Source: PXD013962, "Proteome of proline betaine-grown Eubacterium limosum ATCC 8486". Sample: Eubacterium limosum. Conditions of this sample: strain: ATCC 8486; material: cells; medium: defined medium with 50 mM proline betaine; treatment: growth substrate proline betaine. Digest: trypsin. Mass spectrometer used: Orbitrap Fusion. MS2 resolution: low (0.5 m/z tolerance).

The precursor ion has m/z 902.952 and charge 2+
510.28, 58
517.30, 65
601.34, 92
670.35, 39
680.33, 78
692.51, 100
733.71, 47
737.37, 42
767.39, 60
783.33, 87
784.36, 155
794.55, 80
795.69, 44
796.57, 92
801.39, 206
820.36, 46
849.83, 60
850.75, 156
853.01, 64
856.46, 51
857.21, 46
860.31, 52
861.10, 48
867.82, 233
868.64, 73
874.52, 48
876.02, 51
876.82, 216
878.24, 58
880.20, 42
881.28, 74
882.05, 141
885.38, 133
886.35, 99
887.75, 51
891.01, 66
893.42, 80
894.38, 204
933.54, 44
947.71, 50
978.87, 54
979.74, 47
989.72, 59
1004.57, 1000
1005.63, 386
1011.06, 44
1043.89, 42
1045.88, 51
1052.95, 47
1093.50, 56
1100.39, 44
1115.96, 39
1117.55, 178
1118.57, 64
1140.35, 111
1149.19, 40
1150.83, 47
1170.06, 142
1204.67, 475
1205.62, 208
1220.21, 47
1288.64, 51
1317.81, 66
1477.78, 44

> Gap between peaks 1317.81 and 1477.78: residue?
The two peaks differ by 159.97; this matches cysteine (C) with carbamidomethylation, residue mass 160.03.

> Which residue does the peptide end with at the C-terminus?
That is arginine (R).

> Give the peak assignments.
{"y4": 517.30, "y5 +Y": 680.33, "y6 +N": 794.55, "y8 +PL": 1004.57, "y9 +L": 1117.55, "y10 +S": 1204.67, "y11 +I": 1317.81, "y12 +C(+57.02)": 1477.78, "y13++ +N": 796.57, "b5": 601.34, "b7 +SL": 801.39, "b11": 1288.64, "b6-H2O": 670.35, "b7-H2O": 783.33, "b7-NH3": 784.36, "y6 M+1": 795.69, "y8 M+1": 1005.63, "y9 M+1": 1118.57, "y10 M+1": 1205.62}

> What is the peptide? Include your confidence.
1. NVNC(+57.02)ISLPLNYLNDR [99%]

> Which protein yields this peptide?
ATP-binding protein (B2M23_09615, A0AAC9QUC8), residues 392 to 406.

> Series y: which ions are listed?
y4, y5, y6, y8, y9, y10, y11, y12 and y13.

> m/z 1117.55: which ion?
The signal at m/z 1117.55 is annotated y9: the last 9 residues (LPLNYLNDR), charge 1+.

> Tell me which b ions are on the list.
b5, b7 and b11.